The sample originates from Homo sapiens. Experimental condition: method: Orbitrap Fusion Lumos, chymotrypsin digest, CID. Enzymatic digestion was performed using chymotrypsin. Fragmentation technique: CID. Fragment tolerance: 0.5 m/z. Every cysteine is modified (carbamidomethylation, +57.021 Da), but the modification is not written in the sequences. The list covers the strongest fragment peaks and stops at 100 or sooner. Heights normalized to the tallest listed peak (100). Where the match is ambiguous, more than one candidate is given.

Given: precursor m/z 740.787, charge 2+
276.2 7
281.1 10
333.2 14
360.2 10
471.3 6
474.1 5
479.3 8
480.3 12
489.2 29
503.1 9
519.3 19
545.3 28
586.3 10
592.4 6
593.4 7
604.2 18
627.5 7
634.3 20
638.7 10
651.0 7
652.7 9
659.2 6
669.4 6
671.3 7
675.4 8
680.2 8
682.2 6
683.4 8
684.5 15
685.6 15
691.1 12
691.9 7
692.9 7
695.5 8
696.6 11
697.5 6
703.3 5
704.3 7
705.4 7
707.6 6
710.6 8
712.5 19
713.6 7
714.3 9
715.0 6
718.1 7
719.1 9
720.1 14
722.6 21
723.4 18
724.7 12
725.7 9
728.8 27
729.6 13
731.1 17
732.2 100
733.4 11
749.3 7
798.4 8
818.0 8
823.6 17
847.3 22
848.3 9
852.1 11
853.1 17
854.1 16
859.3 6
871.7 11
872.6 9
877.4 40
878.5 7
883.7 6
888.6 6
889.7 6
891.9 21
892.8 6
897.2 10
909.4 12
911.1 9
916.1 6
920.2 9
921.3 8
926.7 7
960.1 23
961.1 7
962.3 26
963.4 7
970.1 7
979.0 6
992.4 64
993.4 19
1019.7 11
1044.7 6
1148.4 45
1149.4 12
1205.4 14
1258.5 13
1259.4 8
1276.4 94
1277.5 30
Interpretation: EDPFDQDDWGAW
Posterior probability: 99%
Also possible: -
Theoretical neutral mass: 1479.5579 Da
Share of listed intensity explained: 39%
Cleavages seen: 8 of 11
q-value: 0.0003
Assigned peaks: b11 (1276.4), y8 (992.4), b9 (1148.4), y7 (877.4), b11 iso1 (1277.5), b4 (489.2), b8 (962.3), b7 (847.3), y5 (634.3), y8 iso1 (993.4), y4 (519.3), b5 (604.2), b10 (1205.4), y3 (333.2), b11-H2O (1258.5), b9 iso1 (1149.4), b5-H2O (586.3), b7 iso1 (848.3), b6-H2O (714.3), y2 (276.2), b8 iso1 (963.4), y7 iso1 (878.5), y6 (749.3), a6 (704.3), b4-H2O (471.3), y7-H2O (859.3)